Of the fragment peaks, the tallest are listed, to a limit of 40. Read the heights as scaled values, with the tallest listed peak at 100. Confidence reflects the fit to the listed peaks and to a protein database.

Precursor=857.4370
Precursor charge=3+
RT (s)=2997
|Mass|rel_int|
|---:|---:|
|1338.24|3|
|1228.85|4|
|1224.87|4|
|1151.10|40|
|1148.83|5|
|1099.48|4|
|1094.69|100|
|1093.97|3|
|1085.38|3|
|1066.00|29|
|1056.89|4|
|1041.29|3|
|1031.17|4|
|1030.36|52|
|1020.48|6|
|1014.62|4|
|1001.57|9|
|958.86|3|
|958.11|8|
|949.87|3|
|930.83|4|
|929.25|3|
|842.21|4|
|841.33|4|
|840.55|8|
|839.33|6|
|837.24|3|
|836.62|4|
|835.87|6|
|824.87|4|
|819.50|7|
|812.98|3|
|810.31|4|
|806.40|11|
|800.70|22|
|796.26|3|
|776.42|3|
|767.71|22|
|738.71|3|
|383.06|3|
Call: VAVLGAGSWGTALSM[Oxidation]VLDENGHDVR
Estimated confidence: 0.90
Other candidates: none
Modified residues: oxidation on M15
Chemical formula: C110H176N32O37S
Monoisotopic mass: 2569.2595 Da
Intensity explained: 71%
Source protein: Glycerol-3-phosphate dehydrogenase [NAD(P)+] (gpsA, A0A2T5IME9)
Assigned peaks: y15 2+ 837.24 | y17 2+ +WG 958.11 | y18 2+ +S 1001.57 | y19 2+ +G 1030.36 | y20 2+ +A 1066.00 | y21 2+ +G 1094.69 | y22 2+ +L 1151.10 | y22 3+ 767.71 | y23 3+ +V 800.70 | b17-H2O 2+ 806.40

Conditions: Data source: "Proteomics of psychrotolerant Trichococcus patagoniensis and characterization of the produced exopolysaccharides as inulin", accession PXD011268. The sample material stems from Trichococcus patagoniensis. Sample details: strain: DSM 18806T; material: cells; treatment: growth at 0 °C; extract: French press lysate, in-gel tryptic digest; fraction: gel slice c. The digestion used trypsin. The peptide ions were fragmented by CID; the mass spectrometer was LTQ Orbitrap. MS2 resolution: low (0.5 m/z tolerance).